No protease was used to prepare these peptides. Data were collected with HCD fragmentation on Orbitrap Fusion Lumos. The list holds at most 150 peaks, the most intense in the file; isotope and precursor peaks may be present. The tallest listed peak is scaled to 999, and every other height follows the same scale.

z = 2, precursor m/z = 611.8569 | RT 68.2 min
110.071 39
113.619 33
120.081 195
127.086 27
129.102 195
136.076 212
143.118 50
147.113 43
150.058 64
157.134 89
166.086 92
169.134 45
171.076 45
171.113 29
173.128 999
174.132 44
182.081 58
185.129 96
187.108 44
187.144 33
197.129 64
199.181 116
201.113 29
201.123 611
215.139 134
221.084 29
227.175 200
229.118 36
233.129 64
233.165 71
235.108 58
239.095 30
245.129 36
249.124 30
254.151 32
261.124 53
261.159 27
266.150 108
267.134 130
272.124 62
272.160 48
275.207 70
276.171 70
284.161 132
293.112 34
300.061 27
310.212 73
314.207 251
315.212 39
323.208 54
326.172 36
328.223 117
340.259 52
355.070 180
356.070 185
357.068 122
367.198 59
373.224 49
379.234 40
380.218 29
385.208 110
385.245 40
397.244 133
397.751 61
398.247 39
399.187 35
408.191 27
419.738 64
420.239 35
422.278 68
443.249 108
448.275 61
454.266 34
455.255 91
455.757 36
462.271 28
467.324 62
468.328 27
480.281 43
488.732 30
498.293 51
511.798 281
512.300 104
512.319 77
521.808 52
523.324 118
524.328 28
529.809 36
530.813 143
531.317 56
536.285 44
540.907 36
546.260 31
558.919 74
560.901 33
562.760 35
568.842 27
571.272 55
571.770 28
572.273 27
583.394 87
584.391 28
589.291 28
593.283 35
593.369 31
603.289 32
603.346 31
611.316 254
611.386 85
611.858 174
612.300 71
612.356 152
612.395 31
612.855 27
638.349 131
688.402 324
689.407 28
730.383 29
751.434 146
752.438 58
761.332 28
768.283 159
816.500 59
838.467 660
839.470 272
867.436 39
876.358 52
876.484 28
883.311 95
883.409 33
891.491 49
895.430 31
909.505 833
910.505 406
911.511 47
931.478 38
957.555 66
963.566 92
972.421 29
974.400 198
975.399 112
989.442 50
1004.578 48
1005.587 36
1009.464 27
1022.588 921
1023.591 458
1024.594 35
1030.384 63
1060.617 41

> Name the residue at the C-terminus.
Lysine, K.

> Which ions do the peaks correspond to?
120.081 imm(F); 129.102 y1-H2O; 147.113 y1; 157.134 int LA-CO; 173.128 a2; 174.132 a2 M+1; 185.129 int LA; 199.181 int IL-CO; 201.123 b2; 227.175 int IL; 229.118 int LD; 249.124 int TF; 254.151 int LAS-H2O; 272.160 int LAS; 275.207 y2; 276.171 int FK; 314.207 b3; 315.212 b3 M+1; 385.245 b4; 419.738 y7^2+; 420.239 y7^2+ M+1; 422.278 y3; 454.266 b5-H2O; 455.255 y8^2+; 455.757 y8^2+ M+1; 511.798 y9^2+; 512.300 y9^2+ M+1; 523.324 y4; 524.328 y4 M+1; 603.346 prec-NH3^2+; 611.858 prec^2+; 612.356 prec^2+ M+1; 612.855 prec^2+ M+2; 638.349 y5; 751.434 y6; 752.438 y6 M+1; 838.467 y7; 839.470 y7 M+1; 891.491 y8-H2O; 909.505 y8; 910.505 y8 M+1; 911.511 y8 M+2; 1004.578 y9-H2O; 1005.587 y9-H2O M+1; 1022.588 y9; 1023.591 y9 M+1; 1024.594 y9 M+2

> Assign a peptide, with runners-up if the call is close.
SILASLDTFKK (0.99)

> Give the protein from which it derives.
Beta-centractin (ACTR1B, P42025), residues 345 to 355; the same sequence is also encoded elsewhere (other genes: 1).